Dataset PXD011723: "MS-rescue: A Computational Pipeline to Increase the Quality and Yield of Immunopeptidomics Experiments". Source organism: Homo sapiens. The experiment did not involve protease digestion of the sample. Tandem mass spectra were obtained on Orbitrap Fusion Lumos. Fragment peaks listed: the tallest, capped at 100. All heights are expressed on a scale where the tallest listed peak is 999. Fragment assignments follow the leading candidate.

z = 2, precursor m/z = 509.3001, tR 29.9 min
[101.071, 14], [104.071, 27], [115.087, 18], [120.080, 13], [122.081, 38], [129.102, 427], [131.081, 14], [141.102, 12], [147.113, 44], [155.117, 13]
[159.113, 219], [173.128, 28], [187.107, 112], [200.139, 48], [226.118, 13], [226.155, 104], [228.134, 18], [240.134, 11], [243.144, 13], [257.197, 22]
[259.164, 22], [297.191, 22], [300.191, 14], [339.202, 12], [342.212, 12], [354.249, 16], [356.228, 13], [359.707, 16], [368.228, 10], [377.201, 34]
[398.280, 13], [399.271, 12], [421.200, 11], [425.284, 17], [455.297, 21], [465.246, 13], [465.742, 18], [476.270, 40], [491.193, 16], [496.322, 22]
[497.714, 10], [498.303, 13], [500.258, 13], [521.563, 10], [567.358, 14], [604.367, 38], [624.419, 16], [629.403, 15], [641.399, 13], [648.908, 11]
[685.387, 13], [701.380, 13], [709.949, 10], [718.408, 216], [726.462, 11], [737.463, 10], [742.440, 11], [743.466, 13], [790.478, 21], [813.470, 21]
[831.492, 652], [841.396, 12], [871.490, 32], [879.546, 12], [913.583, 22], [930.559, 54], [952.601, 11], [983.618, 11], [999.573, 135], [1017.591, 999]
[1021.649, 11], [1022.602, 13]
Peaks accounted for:
m/z 1017.591: parent
m/z 831.492: y7
m/z 129.102: y1-H2O
m/z 159.113: a2
m/z 718.408: y6
m/z 187.107: b2
m/z 930.559: y8
m/z 147.113: y1
m/z 476.270: y4
m/z 604.367: y5
m/z 377.201: y3
m/z 871.490: b8
m/z 455.297: int. VINK
m/z 359.707: y6^2
m/z 300.191: b3
m/z 641.399: b6
m/z 701.380: y6-NH3
m/z 356.228: int. INK
m/z 342.212: int. NKV
m/z 742.440: b7
Ranking:
- SVINKVTEK (99%)
Mods: none; Chemical formula: C44H80N12O15; Error: -0.9 ppm; Bond coverage: 8 of 8; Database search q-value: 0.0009; Protein's organism: Homo sapiens; Order not fixed by the main ion series: none